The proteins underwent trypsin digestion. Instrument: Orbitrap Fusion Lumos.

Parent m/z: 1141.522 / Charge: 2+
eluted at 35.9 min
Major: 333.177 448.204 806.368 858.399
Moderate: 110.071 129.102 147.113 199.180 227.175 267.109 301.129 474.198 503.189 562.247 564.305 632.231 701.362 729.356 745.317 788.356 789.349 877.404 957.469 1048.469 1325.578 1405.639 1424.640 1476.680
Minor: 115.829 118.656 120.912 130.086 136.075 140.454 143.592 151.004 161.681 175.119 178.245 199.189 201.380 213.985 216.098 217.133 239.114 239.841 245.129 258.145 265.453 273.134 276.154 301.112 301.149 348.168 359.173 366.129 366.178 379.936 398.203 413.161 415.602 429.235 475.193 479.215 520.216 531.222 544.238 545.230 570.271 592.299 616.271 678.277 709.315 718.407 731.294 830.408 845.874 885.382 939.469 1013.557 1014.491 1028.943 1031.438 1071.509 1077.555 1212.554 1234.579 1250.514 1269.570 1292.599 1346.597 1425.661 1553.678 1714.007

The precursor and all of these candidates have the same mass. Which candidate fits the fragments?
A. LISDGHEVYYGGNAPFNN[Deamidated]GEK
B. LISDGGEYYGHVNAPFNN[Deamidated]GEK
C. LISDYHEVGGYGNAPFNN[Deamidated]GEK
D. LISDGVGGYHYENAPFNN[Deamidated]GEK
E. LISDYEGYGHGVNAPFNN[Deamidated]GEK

C, LISDYHEVGGYGNAPFNN[Deamidated]GEK. Matches (b and y ions) = 15 for A, 12 for B, 24 for C, 12 for D and 14 for E.

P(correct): 99%
Fragment assignments: y1 147.113; y2 276.154; y3 333.177; y4 448.204; y5 562.247; y6 709.315; y7 806.368; y8 877.404; y10 1048.469; y13 1325.578; y14 1424.640; y15 1553.678; y16^2+ 845.874; b2 227.175; b4 429.235; b5 592.299; b6 729.356; b7 858.399; b8 957.469; b9 1014.491; b10 1071.509; b11 1234.579; b13 1405.639; b14 1476.680; y1-18 129.102; y1-17 130.086; y2-18 258.145; y5-18 544.238; y7-18 788.356; y7-17 789.349; y10-17 1031.438; a2 199.180; a5 564.305; a6 701.362; a7 830.408; PF-28 internal 217.133; HE-28 internal 239.114; PF internal 245.129; HE internal 267.109; YH-28 internal 273.134; YH internal 301.129; HEV-18 internal 348.168; PFN internal 359.173; SDY internal 366.129; HEV internal 366.178; PFNN[Deamidated] internal 474.198; ISDY internal 479.215; SDYH internal 503.189; PFNN[Deamidated]G internal 531.222; imm H 110.071; imm Y 136.075